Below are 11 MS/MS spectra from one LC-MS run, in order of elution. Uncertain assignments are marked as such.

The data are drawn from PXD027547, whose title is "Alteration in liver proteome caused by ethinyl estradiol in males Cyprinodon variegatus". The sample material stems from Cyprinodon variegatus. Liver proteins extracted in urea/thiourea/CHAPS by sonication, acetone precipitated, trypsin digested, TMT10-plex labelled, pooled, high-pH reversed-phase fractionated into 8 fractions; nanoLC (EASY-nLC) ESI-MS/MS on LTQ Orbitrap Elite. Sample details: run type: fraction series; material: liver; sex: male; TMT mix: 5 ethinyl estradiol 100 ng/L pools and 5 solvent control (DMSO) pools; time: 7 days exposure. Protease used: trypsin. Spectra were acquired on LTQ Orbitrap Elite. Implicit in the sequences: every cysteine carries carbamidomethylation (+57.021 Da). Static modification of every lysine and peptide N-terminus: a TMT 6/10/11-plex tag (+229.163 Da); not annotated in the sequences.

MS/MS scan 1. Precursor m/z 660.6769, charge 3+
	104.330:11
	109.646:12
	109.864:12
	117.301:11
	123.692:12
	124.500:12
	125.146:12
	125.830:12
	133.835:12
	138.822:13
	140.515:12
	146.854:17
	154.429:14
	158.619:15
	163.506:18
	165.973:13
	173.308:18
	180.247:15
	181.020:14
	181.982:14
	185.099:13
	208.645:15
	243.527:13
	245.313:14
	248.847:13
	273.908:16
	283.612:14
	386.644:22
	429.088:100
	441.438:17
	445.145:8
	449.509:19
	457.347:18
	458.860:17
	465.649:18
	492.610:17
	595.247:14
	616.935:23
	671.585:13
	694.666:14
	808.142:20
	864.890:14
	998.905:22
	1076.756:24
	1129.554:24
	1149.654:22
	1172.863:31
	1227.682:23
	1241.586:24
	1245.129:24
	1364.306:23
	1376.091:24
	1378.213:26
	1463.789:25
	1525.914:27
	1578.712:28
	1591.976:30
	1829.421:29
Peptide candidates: unknown

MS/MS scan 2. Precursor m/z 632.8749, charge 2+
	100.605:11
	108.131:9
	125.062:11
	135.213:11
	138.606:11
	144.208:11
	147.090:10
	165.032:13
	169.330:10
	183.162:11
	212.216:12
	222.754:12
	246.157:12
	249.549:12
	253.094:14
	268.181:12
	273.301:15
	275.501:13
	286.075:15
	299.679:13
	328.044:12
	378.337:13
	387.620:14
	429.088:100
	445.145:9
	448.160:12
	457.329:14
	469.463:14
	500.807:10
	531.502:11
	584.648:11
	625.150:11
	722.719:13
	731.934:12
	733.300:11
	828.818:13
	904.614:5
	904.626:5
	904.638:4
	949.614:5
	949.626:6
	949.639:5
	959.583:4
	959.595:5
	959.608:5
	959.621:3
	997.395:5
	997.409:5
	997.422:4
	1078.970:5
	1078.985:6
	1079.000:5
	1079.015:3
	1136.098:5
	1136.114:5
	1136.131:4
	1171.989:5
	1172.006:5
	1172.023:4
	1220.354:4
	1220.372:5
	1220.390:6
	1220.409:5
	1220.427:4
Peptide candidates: unidentified

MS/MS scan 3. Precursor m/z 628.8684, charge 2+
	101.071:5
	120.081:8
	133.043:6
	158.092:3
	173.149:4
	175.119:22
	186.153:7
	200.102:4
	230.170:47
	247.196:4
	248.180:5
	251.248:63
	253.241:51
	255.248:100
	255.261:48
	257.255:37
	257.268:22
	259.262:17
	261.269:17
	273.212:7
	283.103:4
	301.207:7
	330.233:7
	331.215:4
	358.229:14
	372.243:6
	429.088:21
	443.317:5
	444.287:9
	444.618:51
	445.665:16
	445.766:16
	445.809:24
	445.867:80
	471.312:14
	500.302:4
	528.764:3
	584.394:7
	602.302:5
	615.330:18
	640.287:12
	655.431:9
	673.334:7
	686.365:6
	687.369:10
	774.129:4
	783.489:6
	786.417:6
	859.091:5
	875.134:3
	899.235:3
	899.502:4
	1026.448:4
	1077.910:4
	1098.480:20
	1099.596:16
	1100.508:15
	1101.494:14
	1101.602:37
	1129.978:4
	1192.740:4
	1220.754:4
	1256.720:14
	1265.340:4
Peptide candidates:
1) QLLAQGNQR (confidence 90%)
Precursor mass error: +1.8 ppm
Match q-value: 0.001
Marked peaks: 101.071 is imm Q | 158.092 is y1-NH3 | 175.119 is y1 | 230.170 is whole tag | 330.233 is a1 | 358.229 is b1 | 443.317 is a2 | 471.312 is b2 | 584.394 is b3 | 602.302 is y5 | 655.431 is b4 | 673.334 is y6 | 783.489 is b5 | 786.417 is y7 | 899.502 is y8 | 1256.720 is p
Likely interfering peptide: AAQDAFCSR (2+), giving 372.243 is b2 | 500.302 is b3 | 615.330 is b4 | 640.287 is y5 | 686.365 is b5

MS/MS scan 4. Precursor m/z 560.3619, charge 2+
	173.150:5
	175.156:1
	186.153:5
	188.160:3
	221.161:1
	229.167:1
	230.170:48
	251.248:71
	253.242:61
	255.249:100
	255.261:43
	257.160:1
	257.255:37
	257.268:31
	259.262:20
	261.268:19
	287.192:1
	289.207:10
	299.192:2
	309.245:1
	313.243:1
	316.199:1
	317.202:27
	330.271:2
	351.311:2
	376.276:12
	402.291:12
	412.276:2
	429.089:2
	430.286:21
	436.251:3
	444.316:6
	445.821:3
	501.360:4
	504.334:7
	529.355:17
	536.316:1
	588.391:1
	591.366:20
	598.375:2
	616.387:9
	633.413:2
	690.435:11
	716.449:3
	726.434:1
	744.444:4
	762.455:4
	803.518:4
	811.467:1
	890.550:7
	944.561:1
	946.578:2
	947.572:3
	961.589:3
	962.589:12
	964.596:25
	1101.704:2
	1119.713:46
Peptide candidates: no peptide assigned

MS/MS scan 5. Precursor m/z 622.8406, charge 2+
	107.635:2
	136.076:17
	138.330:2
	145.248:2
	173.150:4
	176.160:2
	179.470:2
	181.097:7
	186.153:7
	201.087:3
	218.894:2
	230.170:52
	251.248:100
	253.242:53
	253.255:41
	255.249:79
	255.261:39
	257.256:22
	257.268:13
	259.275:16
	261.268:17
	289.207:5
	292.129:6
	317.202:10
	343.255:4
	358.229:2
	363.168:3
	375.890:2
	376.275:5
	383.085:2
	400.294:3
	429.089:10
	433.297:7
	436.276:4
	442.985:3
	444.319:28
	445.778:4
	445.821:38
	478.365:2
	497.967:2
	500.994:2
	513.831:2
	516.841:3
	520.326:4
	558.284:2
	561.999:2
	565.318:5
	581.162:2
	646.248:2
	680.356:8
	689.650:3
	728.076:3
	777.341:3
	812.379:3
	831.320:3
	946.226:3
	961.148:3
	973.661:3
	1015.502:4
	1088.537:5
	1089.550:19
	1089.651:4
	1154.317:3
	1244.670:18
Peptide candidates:
1) SFTCSGK (confidence 70%)
Marked peaks: 230.170 is whole tag | 289.207 is a1 | 317.202 is b1 | 376.275 is y1 | 433.297 is y2 | 436.276 is a2 | 520.326 is y3 | 565.318 is b3 | 680.356 is y4 | 812.379 is b5 | 1244.670 is p

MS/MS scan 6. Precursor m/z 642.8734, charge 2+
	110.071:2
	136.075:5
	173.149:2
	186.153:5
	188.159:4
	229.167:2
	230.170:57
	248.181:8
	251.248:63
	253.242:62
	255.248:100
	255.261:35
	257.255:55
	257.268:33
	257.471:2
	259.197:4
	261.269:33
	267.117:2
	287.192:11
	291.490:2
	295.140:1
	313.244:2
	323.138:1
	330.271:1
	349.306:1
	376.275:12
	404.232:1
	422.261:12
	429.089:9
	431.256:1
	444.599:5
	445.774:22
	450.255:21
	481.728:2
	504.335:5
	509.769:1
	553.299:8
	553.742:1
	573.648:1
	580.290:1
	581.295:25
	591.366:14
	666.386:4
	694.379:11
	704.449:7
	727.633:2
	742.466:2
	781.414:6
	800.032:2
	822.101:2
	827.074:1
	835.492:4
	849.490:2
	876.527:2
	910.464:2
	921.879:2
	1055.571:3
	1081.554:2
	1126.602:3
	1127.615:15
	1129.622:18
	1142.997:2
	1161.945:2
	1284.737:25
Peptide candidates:
1) GYMLSQK (confidence 90%)
Precursor mass error: +0.7 ppm
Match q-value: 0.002
Marked peaks: 136.075 is imm Y | 230.170 is whole tag | 259.197 is a1 | 287.192 is b1 | 376.275 is y1 | 422.261 is a2 | 450.255 is b2 | 504.335 is y2 | 553.299 is a3 | 581.295 is b3 | 591.366 is y3 | 666.386 is a4 | 694.379 is b4 | 704.449 is y4 | 781.414 is b5 | 835.492 is y5 | 1284.737 is p

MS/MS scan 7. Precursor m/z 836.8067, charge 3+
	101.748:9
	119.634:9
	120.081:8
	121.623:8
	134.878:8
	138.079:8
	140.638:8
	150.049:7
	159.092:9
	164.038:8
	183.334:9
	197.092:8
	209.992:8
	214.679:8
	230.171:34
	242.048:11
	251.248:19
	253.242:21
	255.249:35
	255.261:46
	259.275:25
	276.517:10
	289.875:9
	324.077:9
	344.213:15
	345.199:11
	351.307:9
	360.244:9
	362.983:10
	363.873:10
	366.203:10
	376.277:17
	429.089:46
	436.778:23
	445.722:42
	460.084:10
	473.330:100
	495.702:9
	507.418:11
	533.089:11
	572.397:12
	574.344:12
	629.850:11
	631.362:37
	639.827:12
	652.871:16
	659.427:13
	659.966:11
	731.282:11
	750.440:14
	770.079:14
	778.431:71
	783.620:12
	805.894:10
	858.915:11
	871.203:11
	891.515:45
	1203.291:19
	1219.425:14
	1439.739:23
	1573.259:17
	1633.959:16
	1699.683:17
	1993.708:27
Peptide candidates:
1) GSLSGFISEDTVSVAGLSVPK (confidence 90%)
Precursor mass error: +3.7 ppm
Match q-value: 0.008
Marked peaks: 120.081 is imm F | 230.171 is whole tag | 376.277 is y1 | 473.330 is y2 | 572.397 is y3 | 574.344 is b4 | 631.362 is b5 | 659.427 is y4 | 750.440 is a6 | 778.431 is b6 | 891.515 is b7

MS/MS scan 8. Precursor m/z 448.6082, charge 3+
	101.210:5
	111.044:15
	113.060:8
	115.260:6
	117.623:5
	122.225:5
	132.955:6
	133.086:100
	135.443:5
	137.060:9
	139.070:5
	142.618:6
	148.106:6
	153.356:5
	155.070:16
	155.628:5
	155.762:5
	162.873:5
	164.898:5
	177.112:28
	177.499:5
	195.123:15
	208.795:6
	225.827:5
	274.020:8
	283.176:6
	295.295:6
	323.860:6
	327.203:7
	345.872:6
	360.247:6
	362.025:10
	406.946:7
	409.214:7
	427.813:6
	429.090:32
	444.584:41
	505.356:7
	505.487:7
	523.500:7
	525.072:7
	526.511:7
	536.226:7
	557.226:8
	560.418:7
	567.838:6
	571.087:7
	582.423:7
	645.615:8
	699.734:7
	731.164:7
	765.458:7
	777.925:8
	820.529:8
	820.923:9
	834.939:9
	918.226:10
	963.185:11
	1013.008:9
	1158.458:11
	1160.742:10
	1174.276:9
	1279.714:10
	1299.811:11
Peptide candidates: no peptide assigned

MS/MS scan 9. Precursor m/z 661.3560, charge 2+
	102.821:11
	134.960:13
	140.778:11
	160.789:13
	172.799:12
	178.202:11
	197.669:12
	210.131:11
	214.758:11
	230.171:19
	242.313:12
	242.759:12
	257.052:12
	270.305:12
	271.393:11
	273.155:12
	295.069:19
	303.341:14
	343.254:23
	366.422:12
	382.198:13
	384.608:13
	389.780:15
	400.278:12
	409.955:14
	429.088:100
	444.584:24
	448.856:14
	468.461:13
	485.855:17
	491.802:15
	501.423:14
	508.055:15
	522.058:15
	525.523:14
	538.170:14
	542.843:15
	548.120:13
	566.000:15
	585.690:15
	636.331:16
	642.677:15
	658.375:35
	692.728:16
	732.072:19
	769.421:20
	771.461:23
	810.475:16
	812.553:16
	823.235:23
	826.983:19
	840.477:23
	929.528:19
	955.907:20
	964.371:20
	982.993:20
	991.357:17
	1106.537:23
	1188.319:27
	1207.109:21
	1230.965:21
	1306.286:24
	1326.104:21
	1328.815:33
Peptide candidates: unassigned

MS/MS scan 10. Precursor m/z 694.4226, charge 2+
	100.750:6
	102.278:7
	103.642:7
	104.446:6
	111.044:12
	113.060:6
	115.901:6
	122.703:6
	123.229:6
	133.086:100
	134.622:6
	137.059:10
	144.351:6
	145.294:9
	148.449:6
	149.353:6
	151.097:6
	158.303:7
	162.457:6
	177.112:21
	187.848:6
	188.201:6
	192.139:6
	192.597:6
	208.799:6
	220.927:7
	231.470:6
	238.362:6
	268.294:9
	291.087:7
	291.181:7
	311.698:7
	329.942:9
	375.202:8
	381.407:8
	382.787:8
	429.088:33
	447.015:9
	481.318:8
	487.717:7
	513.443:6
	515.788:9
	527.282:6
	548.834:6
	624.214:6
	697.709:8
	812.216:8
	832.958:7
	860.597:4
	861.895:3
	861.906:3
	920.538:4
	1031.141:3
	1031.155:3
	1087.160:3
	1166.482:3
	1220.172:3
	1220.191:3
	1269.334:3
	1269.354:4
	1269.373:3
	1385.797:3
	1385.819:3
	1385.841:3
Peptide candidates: unidentified

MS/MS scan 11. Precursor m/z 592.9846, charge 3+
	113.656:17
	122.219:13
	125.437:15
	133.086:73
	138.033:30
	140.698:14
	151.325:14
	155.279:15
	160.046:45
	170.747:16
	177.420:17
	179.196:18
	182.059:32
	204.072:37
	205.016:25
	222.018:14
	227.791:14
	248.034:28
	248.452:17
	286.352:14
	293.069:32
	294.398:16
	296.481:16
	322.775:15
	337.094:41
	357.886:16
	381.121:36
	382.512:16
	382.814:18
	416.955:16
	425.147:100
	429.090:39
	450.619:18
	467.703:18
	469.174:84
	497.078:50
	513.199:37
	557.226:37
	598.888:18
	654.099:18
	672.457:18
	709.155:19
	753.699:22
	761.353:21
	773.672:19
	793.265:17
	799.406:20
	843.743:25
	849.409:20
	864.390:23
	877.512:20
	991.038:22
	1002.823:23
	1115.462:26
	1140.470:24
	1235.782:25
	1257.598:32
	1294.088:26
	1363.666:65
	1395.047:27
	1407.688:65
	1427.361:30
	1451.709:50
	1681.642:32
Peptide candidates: unknown